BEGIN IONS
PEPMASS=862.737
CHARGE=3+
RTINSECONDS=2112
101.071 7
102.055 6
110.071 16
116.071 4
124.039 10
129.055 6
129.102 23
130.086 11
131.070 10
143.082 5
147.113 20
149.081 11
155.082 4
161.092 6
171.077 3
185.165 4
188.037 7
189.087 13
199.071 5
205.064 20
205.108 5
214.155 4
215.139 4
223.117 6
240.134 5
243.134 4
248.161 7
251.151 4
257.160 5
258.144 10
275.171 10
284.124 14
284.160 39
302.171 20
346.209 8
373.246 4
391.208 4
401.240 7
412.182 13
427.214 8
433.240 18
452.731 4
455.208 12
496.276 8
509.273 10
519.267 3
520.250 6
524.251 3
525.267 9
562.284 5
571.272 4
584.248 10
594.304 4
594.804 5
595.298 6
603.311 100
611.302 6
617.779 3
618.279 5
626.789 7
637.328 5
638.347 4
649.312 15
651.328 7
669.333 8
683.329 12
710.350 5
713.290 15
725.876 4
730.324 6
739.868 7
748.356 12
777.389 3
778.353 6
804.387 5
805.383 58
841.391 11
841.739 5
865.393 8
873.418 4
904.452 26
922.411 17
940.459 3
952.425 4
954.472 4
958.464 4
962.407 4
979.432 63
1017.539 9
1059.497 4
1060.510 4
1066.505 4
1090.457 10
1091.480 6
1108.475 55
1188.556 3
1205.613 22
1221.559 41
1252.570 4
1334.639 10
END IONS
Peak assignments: y1 at 147.113; y2 at 275.171; y3 at 346.209; y4 at 433.240; y5 at 562.284; y6 at 649.312; y7 at 778.353; y8 at 865.393; y9 at 922.411; y10 at 979.432; y11 at 1108.475; y12 at 1221.559; y13 at 1334.639; y17++ at 873.418; y20++ at 1066.505; b2 at 205.064; b4 at 455.208; b5 at 584.248; b6 at 713.290; b7 at 841.391; b11 at 1252.570; b11++ at 626.789; b12++ at 683.329; b13++ at 739.868; b14++ at 804.387; y1-H2O at 129.102; y1-NH3 at 130.086; y2-H2O at 257.160; y2-NH3 at 258.144; y10-NH3 at 962.407; y11-H2O at 1090.457; b4-CH4SO at 391.208; b5-CH4SO at 520.250; b7-CH4SO at 777.389; b10-CH4SO at 1060.510; b11-CH4SO at 1188.556; b11-H2O++ at 617.779; b11-NH3++ at 618.279; a4 at 427.214; internal PG at 155.082; internal LE-CO at 215.139; internal LE at 243.134; internal LH at 251.151; internal PGE at 284.124; internal PGEQ at 412.182; internal PGEQI at 525.267; internal PGEQIL at 638.347; immonium Q at 101.071; immonium E at 102.055; immonium H at 110.071
Matches: {"GM[Oxidation]LHEEKPGEQILEGGSESESAQK": "99%"}
Modifications: oxidation on M2; Chemical formula: C106H172N30O43S; Share of listed intensity explained: 52%; Bond coverage: 18 of 23; Protein: Transport and Golgi organization protein 1 homolog (MIA3, Q5JRA6); Location: 538-561; Taxon: Homo sapiens; Neutral mass: 2585.189 Da

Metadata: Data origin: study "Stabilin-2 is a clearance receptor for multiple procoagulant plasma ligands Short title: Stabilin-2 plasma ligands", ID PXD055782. The sample comes from Homo sapiens. Conditions of this sample: material: cultured cells incubated with human plasma; treatment: human plasma and biotin (TurboID proximity labeling); extract: streptavidin pull-down of biotinylated proteins. The enzyme used for digestion was trypsin. Tandem mass spectra were obtained on Q Exactive by means of HCD fragmentation.